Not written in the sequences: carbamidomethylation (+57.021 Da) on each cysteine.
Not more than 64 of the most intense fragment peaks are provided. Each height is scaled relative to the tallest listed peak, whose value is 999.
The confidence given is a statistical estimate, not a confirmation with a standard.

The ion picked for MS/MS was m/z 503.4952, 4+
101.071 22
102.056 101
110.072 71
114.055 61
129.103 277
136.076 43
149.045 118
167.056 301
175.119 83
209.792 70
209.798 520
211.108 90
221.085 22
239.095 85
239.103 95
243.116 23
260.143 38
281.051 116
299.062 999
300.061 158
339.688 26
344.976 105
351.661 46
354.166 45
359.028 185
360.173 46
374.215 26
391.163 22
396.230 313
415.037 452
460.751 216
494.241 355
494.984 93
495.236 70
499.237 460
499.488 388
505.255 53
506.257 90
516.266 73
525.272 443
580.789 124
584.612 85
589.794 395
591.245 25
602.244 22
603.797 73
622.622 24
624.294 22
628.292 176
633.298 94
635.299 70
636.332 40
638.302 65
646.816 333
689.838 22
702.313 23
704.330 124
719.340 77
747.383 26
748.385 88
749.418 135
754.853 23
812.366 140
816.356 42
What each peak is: 175.119 (y1), 339.688 (y5 2+), 396.230 (y6 2+), 460.751 (y7 2+), 525.272 (y8 2+), 589.794 (y9 2+), 646.816 (y10 2+), 704.330 (y11 2+), 754.853 (y12 2+), 812.366 (y13 2+), 584.612 (y14 3+), 628.292 (y15 3+), 260.143 (b2), 719.340 (b6), 360.173 (b6 2+), 516.266 (y8-H2O 2+), 580.789 (y9-H2O 2+), 638.302 (y10-NH3 2+), 243.116 (b2-NH3), 702.313 (b6-NH3), 351.661 (b6-NH3 2+), 816.356 (b7-NH3), 602.244 (b10-NH3 2+), 499.237 (precursor-NH3 4+), 102.056 (Imm-E), 499.488 (precursor-NH3 4+ iso1)
Top hit: KMKDTDNEEEIREAFR
Match probability: 99%
Modifications: none
Chemical formula: C83H135N25O31S
Calculated monoisotopic mass: 2009.9477 Da
Matched intensity: 43%

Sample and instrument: Species: Homo sapiens. The sample was digested using trypsin. Acquired with HCD fragmentation.